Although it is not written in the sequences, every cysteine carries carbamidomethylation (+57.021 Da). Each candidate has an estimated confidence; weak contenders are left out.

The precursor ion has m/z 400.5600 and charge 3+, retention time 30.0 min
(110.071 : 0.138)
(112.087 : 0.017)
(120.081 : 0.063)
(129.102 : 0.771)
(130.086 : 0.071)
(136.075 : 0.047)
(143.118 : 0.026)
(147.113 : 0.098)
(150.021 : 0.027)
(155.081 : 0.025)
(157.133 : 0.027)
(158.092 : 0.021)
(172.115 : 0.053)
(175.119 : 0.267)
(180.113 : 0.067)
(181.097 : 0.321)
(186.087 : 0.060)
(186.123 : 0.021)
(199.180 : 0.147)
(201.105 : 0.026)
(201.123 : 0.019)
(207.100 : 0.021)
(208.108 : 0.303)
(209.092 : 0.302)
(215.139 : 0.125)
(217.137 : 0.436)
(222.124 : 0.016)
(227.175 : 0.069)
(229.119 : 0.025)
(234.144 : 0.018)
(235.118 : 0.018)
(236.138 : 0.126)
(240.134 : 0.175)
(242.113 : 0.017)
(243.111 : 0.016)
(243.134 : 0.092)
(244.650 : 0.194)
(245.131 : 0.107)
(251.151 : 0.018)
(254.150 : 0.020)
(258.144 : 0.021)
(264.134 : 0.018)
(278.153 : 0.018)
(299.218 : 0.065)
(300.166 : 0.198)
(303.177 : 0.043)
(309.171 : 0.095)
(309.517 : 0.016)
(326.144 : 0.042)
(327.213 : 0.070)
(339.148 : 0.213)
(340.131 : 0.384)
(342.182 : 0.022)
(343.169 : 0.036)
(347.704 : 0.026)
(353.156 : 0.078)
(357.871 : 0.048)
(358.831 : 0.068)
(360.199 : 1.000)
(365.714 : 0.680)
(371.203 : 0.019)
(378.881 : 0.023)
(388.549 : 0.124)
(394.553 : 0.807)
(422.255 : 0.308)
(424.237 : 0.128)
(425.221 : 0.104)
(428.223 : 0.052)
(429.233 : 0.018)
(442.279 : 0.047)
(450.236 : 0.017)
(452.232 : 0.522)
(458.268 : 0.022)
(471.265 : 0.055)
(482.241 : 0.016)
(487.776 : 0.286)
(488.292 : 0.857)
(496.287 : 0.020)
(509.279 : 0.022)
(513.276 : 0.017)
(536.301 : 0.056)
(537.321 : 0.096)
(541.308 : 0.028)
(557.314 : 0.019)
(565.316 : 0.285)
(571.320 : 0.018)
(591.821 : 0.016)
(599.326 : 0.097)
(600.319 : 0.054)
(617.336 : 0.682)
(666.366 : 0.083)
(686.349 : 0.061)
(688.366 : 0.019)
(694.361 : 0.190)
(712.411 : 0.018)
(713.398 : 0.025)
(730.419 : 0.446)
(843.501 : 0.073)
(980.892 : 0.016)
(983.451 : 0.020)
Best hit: QPMILEKGQR
Certainty: 90%
Mods: none
Calculated mass: 1198.6492 Da
Share of listed intensity explained: 75%
Cleavages seen: 9 of 9
Source protein: Elongation factor Tu, mitochondrial (TUFM, P49411)
Residues: 415-424
Protein's organism: Homo sapiens
Neutral mass: 1198.658 Da
Ion assignments: 175.119 = y1, 303.177 = y2, 360.199 = y3, 488.292 = y4, 244.650 = y4^2, 617.336 = y5, 309.171 = y5^2, 730.419 = y6, 365.714 = y6^2, 843.501 = y7, 422.255 = y7^2, 487.776 = y8^2, 536.301 = y9^2, 357.871 = y9^3, 513.276 = b9^2, 158.092 = y1-NH3, 343.169 = y3-NH3, 471.265 = y4-NH3, 236.138 = y4-NH3^2, 599.326 = y5-H2O, 300.166 = y5-H2O^2, 712.411 = y6-H2O, 713.398 = y6-NH3, 208.108 = b2-H2O, 209.092 = b2-NH3, 339.148 = b3-H2O, 340.131 = b3-NH3, 452.232 = b4-H2O, 565.316 = b5-H2O, 694.361 = b6-H2O, 394.553 = parent-H2O^3, 186.087 = int. GQ, 186.123 = int. KG, 199.180 = int. IL-CO, 215.139 = int. LE-CO, 217.137 = int. MI-CO, 227.175 = int. IL, 240.134 = int. EK-H2O, 243.134 = int. LE, 245.131 = int. MI, 258.144 = int. EK, 342.182 = int. PMI, 112.087 = immonium R-NH3

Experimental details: The biological source of the sample is Homo sapiens. Digestion was done with trypsin. MS2 fragmentation method: HCD.